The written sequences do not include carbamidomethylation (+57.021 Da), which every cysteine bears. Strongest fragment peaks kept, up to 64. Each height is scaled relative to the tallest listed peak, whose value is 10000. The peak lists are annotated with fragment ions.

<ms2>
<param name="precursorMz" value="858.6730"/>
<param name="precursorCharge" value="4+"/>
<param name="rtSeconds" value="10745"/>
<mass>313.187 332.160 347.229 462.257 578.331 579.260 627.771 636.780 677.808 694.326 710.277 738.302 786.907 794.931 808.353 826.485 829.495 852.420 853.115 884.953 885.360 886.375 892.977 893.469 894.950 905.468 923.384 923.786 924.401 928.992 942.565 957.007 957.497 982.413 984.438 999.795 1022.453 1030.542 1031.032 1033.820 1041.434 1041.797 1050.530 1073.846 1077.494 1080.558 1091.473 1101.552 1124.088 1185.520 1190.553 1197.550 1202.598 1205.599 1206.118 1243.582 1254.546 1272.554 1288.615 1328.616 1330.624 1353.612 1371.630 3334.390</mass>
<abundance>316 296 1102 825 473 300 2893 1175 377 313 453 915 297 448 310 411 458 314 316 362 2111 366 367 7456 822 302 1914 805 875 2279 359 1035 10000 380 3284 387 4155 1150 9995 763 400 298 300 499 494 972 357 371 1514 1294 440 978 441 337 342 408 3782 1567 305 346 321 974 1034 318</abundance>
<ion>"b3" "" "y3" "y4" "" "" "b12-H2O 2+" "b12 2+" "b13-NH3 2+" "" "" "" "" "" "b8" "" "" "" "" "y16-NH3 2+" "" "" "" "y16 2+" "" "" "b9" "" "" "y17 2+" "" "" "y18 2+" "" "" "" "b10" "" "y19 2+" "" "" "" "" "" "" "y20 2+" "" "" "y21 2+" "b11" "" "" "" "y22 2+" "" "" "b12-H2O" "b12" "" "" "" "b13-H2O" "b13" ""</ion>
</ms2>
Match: NVVGDHADDVYSVFGAPILREGASEEEIN[Deamidated]LSK
Chance of being right: 90%
Precursor error: +2.9 ppm | Explained intensity: 69% | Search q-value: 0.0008 | From protein: Carboxylesterase 1F (Ces1f, Q91WU0) | Residues: 461-492 | Measured neutral mass: 3430.663 Da | Order not fixed by the main ion series: N1-V3, G4-D8, P17-I28, L30-K32

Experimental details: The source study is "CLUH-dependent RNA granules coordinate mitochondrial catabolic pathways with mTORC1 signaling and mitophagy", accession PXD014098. Source species: Mus musculus. The sample: material: primary hepatocytes; genotype: liver-specific Cluh knockout. Protease for the digest: trypsin. The spectra come from Q Exactive, and fragmentation was by HCD.